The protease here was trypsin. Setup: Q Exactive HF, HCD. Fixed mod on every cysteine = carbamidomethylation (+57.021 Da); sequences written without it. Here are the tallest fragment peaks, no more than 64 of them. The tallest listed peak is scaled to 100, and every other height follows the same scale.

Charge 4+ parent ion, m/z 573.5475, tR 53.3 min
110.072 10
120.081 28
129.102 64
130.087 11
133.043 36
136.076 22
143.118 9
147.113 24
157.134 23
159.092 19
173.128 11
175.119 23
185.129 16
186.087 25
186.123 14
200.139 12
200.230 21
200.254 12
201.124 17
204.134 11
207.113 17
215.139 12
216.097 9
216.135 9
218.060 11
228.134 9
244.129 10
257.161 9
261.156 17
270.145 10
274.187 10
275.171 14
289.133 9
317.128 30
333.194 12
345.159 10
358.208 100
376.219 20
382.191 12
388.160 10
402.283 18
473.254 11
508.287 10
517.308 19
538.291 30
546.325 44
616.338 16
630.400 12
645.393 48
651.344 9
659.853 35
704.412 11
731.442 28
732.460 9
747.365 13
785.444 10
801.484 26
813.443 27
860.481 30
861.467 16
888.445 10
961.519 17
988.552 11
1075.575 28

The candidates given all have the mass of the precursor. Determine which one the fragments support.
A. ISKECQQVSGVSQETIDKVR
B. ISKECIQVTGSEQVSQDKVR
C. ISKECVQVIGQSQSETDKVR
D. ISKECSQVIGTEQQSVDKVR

A
Matches (b and y ions) = 14 for A, 5 for B, 5 for C and 5 for D.

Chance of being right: 99%
Labelled peaks: 133.043: immonium C(cam); 173.128: a2; 175.119: y1; 201.124: b2; 244.129: int VSG; 257.161: y2-NH3; 274.187: y2; 402.283: y3; 473.254: y13^3; 517.308: y4; 538.291: y9^2; 616.338: y11^2; 630.400: y5; 651.344: y12-NH3^2; 659.853: y12^2; 731.442: y6; 860.481: y7; 988.552: y8; 1075.575: y9